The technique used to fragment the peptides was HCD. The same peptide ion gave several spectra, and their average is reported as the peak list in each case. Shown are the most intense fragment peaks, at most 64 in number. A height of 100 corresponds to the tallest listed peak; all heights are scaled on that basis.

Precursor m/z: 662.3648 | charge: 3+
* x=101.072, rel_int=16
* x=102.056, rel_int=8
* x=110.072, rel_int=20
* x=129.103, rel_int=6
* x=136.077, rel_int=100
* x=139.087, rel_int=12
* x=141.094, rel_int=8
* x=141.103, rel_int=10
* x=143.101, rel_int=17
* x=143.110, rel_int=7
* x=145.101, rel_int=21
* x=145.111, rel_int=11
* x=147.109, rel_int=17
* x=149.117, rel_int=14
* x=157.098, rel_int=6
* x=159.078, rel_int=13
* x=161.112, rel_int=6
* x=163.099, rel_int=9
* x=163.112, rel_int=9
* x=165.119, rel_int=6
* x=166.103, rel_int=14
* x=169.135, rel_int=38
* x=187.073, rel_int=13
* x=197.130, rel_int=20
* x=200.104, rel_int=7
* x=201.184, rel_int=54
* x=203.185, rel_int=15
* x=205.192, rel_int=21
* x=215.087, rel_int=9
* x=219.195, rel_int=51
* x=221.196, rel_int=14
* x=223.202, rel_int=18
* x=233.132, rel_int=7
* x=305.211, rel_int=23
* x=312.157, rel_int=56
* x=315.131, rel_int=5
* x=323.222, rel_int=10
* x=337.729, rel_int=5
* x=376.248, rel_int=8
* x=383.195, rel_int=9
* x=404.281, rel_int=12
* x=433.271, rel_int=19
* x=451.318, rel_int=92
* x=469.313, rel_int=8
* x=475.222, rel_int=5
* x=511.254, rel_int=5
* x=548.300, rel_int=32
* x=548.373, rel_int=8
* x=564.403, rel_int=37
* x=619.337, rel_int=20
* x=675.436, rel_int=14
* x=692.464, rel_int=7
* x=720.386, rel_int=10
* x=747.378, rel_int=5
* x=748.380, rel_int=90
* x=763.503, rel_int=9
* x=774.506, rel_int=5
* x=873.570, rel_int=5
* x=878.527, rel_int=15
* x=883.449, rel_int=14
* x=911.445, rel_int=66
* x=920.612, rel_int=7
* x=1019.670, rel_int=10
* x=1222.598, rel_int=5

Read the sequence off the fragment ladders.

Neutral precursor mass: 1984.073 Da, from m/z 662.3648 at charge 3+.

y-ion ladder, read starting at the C-terminus, from H2O plus a proton (19.018):
y1 451.318: +432.300 = K(+304.21)
y2 564.403: +113.085 = L/I
y3 692.464: +128.061 = Q
y4 763.503: +71.039 = A
y5 878.527: +115.024 = D
What remains between the final y ion and the whole peptide (MH+)? 1106.55 = residues not identified by this step

b series (read from the N-terminus; start 1.007, a proton):
b1 433.271: +432.264 = Q with the terminal +304.21
b2 548.300: +115.029 = D
b3 619.337: +71.037 = A
b4 748.380: +129.043 = E
b5 911.445: +163.065 = Y
b? 1222.598: +311.153 = residues not identified by this step

The complement of y 878.527 lies 196.12 from b 911.445: perhaps P + V (order unknown)

Partial sequence: (itraq8)-QDAEY(196.12 Da)DAQLK(itraq8). I and L are not distinguished.

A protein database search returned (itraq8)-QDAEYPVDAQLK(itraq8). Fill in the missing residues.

196.12 Da is PV, whose residues add up to 196.121.
Calculated mass 1984.073 Da; observed 1984.073 Da.

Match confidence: 0.99
Ion assignments:
ion	m/z
imm(Y)	136.077
y1	451.318
b4	748.380
b5	911.445
internal-PVD	312.157
internal-PV-28	169.135
y2	564.403
b2	548.300
intact tag	305.211
internal-PV	197.130
b3	619.337
b1	433.271
imm(Q)	101.072
y5	878.527
y3-17	675.436
a5	883.449
internal-DA	187.073
internal-DA-28	159.078
a4	720.386
internal-PVDA	383.195
y4	763.503
imm(E)	102.056
y3	692.464
internal-AQ	200.104
internal-PVDAQ	511.254
internal-YPVD	475.222
internal-DAQ	315.131
b8	1222.598